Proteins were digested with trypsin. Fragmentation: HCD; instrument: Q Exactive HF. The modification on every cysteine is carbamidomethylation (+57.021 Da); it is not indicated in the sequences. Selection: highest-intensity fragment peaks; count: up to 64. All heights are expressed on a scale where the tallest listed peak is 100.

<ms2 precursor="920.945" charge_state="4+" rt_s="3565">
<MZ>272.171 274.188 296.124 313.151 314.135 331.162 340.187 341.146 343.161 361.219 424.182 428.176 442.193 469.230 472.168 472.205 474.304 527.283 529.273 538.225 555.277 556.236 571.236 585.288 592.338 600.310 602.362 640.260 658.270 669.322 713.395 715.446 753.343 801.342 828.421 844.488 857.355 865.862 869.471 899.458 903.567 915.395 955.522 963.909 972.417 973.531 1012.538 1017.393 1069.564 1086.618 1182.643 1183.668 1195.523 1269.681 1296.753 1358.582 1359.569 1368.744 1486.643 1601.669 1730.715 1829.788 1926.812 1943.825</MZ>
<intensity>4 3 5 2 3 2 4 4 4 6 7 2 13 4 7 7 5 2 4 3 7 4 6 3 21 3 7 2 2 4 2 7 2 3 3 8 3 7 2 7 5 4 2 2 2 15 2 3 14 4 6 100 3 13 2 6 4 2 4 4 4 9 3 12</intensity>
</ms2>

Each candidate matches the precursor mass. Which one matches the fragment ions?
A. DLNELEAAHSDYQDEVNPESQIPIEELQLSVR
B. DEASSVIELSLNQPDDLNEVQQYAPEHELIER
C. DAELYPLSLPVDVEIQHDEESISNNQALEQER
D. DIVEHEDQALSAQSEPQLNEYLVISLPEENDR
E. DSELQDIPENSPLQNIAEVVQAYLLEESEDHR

DLNELEAAHSDYQDEVNPESQIPIEELQLSVR, candidate A.

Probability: 99%
Fragment ions:
| m/z | ion |
|---|---|
| 274.188 | y2 |
| 296.124 | internal-PES-H2O |
| 314.135 | internal-PES |
| 340.187 | internal-PIE |
| 341.146 | internal-NPE |
| 343.161 | b3 |
| 361.219 | y3 |
| 428.176 | internal-NPES |
| 442.193 | internal-PESQ |
| 469.230 | internal-PIEE |
| 472.205 | b4 |
| 474.304 | y4 |
| 555.277 | internal-PESQI |
| 585.288 | b5 |
| 592.338 | y10++ |
| 602.362 | y5 |
| 715.446 | y6 |
| 801.342 | b14++ |
| 844.488 | y7 |
| 857.355 | b15-NH3++ |
| 865.862 | b15++ |
| 869.471 | y15++ |
| 915.395 | b16++ |
| 955.522 | y8-H2O |
| 963.909 | b17-NH3++ |
| 972.417 | b17++ |
| 973.531 | y8 |
| 1086.618 | y9 |
| 1183.668 | y10 |
| 1195.523 | b11 |
| 1296.753 | y11 |
| 1358.582 | b12 |
| 1486.643 | b13 |
| 1601.669 | b14 |
| 1730.715 | b15 |
| 1829.788 | b16 |
| 1926.812 | b17-NH3 |
| 1943.825 | b17 |